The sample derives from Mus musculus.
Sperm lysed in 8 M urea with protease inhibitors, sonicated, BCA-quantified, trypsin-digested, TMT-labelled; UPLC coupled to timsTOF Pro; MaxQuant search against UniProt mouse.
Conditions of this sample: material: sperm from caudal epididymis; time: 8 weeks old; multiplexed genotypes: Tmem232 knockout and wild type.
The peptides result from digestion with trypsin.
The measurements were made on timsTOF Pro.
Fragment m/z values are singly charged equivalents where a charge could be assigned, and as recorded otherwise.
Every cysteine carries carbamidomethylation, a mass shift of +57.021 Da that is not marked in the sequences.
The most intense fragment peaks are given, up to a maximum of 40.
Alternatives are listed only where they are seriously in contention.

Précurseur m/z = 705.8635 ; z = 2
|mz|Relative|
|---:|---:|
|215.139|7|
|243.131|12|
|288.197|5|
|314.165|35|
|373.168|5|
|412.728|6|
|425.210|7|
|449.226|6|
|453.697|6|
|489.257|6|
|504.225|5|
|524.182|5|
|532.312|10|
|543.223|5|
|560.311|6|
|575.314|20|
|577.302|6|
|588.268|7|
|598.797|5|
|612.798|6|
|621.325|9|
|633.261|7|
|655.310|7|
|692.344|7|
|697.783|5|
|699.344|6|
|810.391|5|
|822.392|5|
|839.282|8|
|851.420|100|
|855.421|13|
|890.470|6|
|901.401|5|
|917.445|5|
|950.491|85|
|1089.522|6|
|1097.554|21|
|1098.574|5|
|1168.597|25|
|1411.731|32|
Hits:
1. LEAFVFEGTELR	90%
Molecular formula: C65H99N15O20
Mass error: -4.7 ppm
Bonds covered: 6 of 11
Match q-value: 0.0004
Protein match: Dynein axonemal heavy chain 12 (Dnah12, Q3V0Q1)
Precursor neutral mass: 1409.712 Da
Labelled peaks: 215.14 a2; 243.13 b2; 288.20 y2; 314.17 b3; 532.31 a5; 560.31 b5; 575.31 y5; 851.42 y7; 950.49 y8; 1097.55 y9; 1168.60 y10